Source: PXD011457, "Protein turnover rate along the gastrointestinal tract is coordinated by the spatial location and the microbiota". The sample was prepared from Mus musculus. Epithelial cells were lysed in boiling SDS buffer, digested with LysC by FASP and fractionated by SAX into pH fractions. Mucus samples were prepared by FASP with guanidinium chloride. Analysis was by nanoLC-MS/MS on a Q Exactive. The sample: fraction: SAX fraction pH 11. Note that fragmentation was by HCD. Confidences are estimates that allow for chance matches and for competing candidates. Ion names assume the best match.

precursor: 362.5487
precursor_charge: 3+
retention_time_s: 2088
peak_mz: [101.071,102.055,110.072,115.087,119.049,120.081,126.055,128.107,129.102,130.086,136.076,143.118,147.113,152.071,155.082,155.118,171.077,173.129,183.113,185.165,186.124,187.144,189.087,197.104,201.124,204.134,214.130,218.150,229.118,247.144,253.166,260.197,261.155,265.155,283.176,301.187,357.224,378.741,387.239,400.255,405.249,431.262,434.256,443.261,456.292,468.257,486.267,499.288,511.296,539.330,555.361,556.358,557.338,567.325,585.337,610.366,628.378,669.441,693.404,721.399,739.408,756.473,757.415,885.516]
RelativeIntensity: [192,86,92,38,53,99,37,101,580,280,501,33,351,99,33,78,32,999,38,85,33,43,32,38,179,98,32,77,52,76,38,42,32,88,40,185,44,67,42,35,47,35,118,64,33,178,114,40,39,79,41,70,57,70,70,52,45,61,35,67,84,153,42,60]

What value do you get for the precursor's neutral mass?
A neutral mass of 1084.624 Da follows from (m/z − 1.00728) × 3.

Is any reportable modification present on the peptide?
None to report.

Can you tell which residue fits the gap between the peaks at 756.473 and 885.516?
The gap equals 129.043 and corresponds to glutamate (E), which has a residue mass of 129.043.

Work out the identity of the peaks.
147.113,y1
204.134,y2
301.187,y3
400.255,y4
556.358,y5
669.441,y6
756.473,y7
378.741,y7^2
885.516,y8
443.261,y8^2
201.124,b2
129.102,y1-18
130.086,y1-17
186.124,y2-18
283.176,y3-18
539.330,y5-17
434.256,y8-18^2
183.113,b2-18
173.129,a2
155.082,internal PG
229.118,internal VE
357.224,internal SIR
456.292,internal SIRV
486.267,internal ESIR
102.055,E immonium

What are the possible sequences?
TVESIRVPGK
Reliability: 99%
Also possible: none found